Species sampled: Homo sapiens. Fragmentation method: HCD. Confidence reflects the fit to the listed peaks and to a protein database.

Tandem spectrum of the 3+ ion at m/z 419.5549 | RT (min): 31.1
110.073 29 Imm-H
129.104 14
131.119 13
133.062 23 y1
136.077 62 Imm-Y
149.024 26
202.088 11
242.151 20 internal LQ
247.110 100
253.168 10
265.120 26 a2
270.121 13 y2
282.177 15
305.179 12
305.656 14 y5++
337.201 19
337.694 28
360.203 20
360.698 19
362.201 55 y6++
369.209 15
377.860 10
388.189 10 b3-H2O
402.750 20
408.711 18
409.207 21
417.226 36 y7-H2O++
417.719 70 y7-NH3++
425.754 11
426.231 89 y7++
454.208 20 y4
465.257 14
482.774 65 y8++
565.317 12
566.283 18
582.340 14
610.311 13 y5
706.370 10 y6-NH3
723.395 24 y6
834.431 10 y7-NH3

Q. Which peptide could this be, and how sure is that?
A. {"EYLQIRPSHN": "near certain, 99%"}

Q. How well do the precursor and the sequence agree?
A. The mass error is +9.5 ppm, as the calculated m/z is 419.5509.

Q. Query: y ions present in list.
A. y1, y2, y4, y5, y6, y7 and y8.

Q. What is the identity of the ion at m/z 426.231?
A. At m/z 426.231 the ion is y7++, which denotes the last 7 residues (QIRPSHN), charge 2+.

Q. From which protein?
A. Centrosomal protein of 76 kDa (CEP76, Q8TAP6), residues 293 to 302.